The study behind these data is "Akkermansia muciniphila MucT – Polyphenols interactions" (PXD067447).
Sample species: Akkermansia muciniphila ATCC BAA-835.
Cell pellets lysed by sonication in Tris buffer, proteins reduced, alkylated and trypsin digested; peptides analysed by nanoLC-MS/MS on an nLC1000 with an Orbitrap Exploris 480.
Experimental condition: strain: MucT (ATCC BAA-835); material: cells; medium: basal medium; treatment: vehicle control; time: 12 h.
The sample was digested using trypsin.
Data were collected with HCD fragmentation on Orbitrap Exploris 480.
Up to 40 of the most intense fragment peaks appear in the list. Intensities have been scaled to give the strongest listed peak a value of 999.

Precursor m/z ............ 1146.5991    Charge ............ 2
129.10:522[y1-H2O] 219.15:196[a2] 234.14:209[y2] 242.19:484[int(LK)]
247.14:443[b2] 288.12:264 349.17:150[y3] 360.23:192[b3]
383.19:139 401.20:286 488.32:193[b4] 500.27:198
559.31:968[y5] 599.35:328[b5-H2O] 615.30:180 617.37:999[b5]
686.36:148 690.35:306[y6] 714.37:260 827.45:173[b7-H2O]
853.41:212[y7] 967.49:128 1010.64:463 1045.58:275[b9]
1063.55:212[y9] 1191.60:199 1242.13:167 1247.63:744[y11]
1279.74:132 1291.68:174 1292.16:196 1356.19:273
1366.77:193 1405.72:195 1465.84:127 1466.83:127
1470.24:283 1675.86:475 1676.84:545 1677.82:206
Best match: FVLKEPMSLPSPIYMPIDSK
Chance of being right: 0.90
Alternatives: none close
Modified residues: none
Share of listed intensity explained: 55%
Backbone bonds with an ion: 11 of 19
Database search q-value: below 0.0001
Source protein: Uncharacterized protein (Amuc_0174, B2ULX4)
Position in protein: 73-92